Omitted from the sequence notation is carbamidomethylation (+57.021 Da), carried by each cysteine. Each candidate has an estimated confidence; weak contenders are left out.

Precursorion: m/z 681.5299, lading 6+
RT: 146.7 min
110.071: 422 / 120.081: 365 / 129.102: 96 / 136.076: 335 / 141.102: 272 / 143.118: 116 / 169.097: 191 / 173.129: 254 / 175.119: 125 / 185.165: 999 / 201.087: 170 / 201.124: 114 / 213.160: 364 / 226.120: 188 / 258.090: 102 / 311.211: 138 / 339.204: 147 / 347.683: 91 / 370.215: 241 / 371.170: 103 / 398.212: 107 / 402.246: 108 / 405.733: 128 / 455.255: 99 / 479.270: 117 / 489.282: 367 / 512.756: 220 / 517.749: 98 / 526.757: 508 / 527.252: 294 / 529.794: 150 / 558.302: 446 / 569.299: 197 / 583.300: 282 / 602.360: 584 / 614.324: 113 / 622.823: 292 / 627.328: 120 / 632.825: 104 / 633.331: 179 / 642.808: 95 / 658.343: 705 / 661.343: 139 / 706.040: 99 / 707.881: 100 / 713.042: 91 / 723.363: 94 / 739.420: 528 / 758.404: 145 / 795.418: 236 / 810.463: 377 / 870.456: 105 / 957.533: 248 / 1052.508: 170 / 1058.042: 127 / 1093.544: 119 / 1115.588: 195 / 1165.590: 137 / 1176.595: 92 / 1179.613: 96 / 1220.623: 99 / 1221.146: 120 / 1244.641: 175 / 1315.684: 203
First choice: VLPAGLFAHTPCLVGLSLTHNQLETVAEGTFAHLSNLR
Assignment confidence: 0.90
Molecular formula: C183H291N51O53S | Calculated mass: 4083.1364 Da | Mass error: -0.2 ppm | Backbone bonds with an ion: 16 of 37 | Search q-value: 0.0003 | From protein: Carboxypeptidase N subunit 2 (CPN2, P22792) | Residues: 279-316 | Taxon: Homo sapiens
Peak annotations: 175.119 y1+, 402.246 y3+, 489.282 y4+, 602.360 y5+, 739.420 y6+, 370.215 y6++, 810.463 y7+, 405.733 y7++, 957.533 y8+, 479.270 y8++, 529.794 y9++, 1115.588 y10+, 558.302 y10++, 1244.641 y11+, 622.823 y11++, 1315.684 y12+, 658.343 y12++, 707.881 y13++, 758.404 y14++, 713.042 y19+++, 213.160 b2+, 632.825 b12++, 870.456 y16-H2O++, 185.165 a2+, 141.102 int. PA-CO, 169.097 int. PA, 173.129 int. LS-CO, 201.087 int. AE, 201.124 int. LS, 226.120 int. PAG, 258.090 int. PC, 339.204 int. LPAG, 110.071 imm. H, 120.081 imm. F

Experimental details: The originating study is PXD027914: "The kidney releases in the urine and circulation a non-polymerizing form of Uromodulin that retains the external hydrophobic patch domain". Source species: Homo sapiens. Conditions of this sample: material: urine; method: Orbitrap Exploris 480, FAIMS 3 compensation voltages, 180 min gradient. Cleaved with trypsin. Fragmented using HCD.